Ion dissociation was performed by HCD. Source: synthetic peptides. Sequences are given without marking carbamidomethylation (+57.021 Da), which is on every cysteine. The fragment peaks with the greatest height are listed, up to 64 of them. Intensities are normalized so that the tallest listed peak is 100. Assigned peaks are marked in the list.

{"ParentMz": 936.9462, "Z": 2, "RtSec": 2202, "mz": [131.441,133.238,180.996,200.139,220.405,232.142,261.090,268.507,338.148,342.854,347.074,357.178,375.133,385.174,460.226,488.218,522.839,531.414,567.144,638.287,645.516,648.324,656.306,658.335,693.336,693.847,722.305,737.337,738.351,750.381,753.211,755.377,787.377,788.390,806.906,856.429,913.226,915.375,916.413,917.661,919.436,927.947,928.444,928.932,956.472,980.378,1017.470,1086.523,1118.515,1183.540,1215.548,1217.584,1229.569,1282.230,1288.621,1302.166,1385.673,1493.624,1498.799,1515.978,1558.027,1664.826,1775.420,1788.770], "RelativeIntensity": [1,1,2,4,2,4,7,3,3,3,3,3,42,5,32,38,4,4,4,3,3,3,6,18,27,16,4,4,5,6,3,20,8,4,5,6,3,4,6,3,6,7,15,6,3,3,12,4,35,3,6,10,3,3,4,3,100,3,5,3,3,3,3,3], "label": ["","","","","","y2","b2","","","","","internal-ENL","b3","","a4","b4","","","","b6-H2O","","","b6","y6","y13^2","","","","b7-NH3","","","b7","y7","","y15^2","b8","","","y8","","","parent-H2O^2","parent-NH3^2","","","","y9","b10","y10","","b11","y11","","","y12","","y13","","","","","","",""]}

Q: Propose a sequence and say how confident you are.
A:
1. MENLPAVTTEEPTPMGR, probability 0.99

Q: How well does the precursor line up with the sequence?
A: Theory gives m/z 936.9451; the error is then +1.1 ppm.

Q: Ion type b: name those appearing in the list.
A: b2, b3, b4, b6, b7, b8, b10 and b11.

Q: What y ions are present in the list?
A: y2, y6, y7, y8, y9, y10, y11, y12, y13 and y15.

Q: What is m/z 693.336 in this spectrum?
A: m/z 693.336 = y13^2; the last 13 residues (PAVTTEEPTPMGR), charge 2+.